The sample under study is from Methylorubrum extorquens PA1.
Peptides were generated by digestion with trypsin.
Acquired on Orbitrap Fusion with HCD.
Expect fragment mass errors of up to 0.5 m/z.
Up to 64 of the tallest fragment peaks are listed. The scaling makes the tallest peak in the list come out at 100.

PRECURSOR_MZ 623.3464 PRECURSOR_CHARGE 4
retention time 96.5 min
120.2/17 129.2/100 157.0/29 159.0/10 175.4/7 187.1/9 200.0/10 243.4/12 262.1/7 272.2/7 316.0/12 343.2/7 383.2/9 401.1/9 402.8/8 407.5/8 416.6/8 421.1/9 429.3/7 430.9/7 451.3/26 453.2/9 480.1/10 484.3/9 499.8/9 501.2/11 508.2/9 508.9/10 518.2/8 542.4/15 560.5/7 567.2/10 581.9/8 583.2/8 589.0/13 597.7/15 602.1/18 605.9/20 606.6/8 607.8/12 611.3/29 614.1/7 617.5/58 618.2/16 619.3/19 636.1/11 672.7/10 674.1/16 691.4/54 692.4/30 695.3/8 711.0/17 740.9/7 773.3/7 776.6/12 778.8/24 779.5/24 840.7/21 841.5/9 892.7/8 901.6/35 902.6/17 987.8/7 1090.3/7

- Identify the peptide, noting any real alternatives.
  * GVDAEILLKLEFFNPISSVKDR (99%)

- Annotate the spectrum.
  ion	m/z
y(1)	175.4
y(6)	691.4
y(7)^2	402.8
y(8)	901.6
y(8)^2	451.3
y(10)^2	581.9
y(13)^2	776.6
y(14)^2	840.7
y(17)^3	674.1
b(4)	343.2
b(18)^2	987.8
a(2)	129.2
b(2) or y(1)-H2O	157.0
imm. F	120.2
y(6) iso1	692.4
y(8) iso1	902.6